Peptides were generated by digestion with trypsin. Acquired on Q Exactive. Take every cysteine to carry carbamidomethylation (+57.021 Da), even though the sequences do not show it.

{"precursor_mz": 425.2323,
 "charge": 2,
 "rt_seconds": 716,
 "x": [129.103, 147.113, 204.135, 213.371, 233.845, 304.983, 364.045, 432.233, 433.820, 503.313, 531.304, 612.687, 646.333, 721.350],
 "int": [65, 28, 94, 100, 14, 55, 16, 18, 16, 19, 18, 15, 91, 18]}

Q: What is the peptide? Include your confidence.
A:
* RQFVDGK [0.99]

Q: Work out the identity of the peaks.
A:
- 147.113: y1
- 204.135: y2
- 432.233: b3
- 531.304: b4
- 646.333: b5
- 129.103: y1-18
- 503.313: a4

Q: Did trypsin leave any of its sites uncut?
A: After R1; 1 in total.